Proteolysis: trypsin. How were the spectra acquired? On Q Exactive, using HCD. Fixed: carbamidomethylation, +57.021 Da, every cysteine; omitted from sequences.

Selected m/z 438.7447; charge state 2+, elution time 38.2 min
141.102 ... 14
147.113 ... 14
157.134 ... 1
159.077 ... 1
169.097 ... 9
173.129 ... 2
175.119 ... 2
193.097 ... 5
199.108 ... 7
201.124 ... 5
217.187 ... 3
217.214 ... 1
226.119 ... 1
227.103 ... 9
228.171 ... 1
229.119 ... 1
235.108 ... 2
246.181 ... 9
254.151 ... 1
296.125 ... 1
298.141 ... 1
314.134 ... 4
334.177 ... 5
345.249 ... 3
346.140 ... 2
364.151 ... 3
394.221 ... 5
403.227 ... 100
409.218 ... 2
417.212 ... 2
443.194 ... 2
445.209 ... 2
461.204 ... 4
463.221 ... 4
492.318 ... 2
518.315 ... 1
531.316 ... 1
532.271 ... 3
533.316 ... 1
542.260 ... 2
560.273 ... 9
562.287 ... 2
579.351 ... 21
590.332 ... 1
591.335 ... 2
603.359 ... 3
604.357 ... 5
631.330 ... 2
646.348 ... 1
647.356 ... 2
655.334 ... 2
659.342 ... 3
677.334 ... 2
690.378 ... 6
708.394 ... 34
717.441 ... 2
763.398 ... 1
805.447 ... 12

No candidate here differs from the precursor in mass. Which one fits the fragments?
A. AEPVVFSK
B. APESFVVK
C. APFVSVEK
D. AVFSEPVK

B
Matches among the b and y ions: 5 for A, 10 for B, 5 for C and 4 for D.

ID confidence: high
Interpreted peaks:
147.113 → y1
246.181 → y2
345.249 → y3
492.318 → y4
579.351 → y5
708.394 → y6
805.447 → y7
403.227 → y7++
169.097 → b2
298.141 → b3
228.171 → y2-H2O
690.378 → y6-H2O
394.221 → y7-H2O++
141.102 → a2
199.108 → int. PE-CO
227.103 → int. PE
235.108 → int. SF
296.125 → int. PES-H2O
314.134 → int. PES
334.177 → int. SFV
346.140 → int. ESF-H2O
364.151 → int. ESF
461.204 → int. PESF
463.221 → int. ESFV
560.273 → int. PESFV
659.342 → int. PESFVV